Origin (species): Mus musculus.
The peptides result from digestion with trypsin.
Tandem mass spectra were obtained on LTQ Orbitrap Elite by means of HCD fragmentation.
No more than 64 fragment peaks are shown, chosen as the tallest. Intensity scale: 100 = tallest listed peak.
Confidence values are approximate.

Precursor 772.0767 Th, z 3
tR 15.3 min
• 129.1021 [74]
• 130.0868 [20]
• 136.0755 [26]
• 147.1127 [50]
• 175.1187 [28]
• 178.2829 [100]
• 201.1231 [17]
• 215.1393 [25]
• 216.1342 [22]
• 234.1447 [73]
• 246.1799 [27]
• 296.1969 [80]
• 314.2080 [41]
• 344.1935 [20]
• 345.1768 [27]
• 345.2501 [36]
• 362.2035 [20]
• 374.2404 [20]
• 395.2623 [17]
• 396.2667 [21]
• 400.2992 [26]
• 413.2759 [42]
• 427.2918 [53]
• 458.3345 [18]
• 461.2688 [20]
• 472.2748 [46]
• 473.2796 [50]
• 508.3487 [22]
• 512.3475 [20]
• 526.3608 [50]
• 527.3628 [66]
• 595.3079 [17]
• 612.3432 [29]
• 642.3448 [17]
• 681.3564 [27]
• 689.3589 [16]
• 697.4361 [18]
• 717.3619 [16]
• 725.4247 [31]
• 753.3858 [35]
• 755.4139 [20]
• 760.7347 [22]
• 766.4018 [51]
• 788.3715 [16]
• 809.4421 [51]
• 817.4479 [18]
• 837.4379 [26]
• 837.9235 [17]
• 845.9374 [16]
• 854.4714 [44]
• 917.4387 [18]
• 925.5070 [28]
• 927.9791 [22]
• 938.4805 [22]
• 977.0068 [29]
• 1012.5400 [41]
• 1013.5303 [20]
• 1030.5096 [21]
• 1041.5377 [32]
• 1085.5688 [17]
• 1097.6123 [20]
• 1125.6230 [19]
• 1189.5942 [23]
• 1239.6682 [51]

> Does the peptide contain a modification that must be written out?
The answer is no.

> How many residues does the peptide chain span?
A total of 21 residues.

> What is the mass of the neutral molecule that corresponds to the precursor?
The calculation (m/z − 1.00728) × 3 returns 2313.208 Da.

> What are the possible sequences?
AIRDGVIEASINHEKGYVQSK 0.99

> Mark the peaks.
147.1127: y1
234.1447: y2
362.2035: y3
461.2688: y4
681.3564: y6
809.4421: y7
938.4805: y8
1189.5942: y10
595.3079: y10^2+
612.3432: b6
725.4247: b7
854.4714: b8
925.5070: b9
1012.5400: b10
1125.6230: b11
1239.6682: b12
753.3858: b14^2+
817.4479: b15^2+
845.9374: b16^2+
977.0068: b18^2+
129.1021: y1-18
130.0868: y1-17
216.1342: y2-18
344.1935: y3-18
345.1768: y3-17
837.4379: b8-17
697.4361: a7
766.4018: p-17^3+
201.1231: SI internal
136.0755: Y immonium

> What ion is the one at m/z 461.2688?
m/z 461.2688 corresponds to y4, i.e. the last 4 residues (VQSK), charge 1+.

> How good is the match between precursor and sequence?
Expected m/z 772.0765; deviation +0.2 ppm.

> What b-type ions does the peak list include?
b6, b7, b8, b9, b10, b11, b12, b14, b15, b16 and b18.